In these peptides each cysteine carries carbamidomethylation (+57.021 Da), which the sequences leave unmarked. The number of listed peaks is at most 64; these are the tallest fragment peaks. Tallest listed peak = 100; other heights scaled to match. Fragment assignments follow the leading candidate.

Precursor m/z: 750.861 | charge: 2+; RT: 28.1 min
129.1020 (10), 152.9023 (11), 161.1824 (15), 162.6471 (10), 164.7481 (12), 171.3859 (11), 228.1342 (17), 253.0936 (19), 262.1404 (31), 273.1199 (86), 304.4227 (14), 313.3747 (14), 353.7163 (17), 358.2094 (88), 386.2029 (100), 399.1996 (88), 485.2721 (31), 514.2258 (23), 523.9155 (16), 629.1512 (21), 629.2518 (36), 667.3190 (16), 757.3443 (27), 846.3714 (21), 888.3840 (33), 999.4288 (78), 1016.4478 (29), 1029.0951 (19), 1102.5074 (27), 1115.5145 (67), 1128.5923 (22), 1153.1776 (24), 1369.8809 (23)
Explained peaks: b4 at 386.20; y3 at 399.20; a4 at 358.21; b3 at 273.12; y8-NH3 at 999.43; y9 at 1115.51; y5 at 629.25; y7 at 888.38; b5 at 485.27; y2 at 262.14; y8 at 1016.45; y6 at 757.34; b10 at 1102.51; y4 at 514.23; internal DH at 253.09; internal NI at 228.13; y1-H2O at 129.10
Interpretation: ASNIVQMKDDHDK, probability 99%
Formula: C61H101N19O23S
Cleavages seen: 9 of 12
Order taken from the database: A1-N3, D12-K13

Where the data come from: The sample was sourced from Homo sapiens. Fragment ions were generated by HCD.